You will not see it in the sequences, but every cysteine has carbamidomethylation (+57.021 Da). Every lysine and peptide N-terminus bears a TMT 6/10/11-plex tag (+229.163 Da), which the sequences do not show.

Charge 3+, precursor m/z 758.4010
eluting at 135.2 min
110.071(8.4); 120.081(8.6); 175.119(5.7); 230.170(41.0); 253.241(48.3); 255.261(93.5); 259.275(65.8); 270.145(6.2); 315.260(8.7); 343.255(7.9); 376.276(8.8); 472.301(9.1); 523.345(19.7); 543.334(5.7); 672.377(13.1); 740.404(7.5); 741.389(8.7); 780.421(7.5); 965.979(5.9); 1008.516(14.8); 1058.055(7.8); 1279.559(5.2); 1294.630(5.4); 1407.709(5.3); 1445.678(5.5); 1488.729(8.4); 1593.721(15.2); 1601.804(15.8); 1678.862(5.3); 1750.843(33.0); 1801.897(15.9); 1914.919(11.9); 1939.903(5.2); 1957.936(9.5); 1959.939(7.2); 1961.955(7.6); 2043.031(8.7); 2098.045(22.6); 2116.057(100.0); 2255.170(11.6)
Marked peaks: none made
Best hit: no reliable match
Measured neutral mass: 2272.181 Da

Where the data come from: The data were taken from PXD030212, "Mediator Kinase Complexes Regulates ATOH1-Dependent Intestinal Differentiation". Sample species: Mus musculus. The study asks how the Mediator kinases CDK8 and CDK19 control intestinal secretory cell differentiation. Mouse small intestinal organoids lacking both kinases were compared with wild-type organoids by phospho-proteomics, and Mediator and SWI/SNF interactors were identified by immunoprecipitation (MED1, MED12, ARID1A, IgG controls). The one deposited run is a TMT-multiplexed mix of conditions. The sample: material: small intestinal organoids. Protein cleavage by trypsin. MS used: Orbitrap Exploris 480.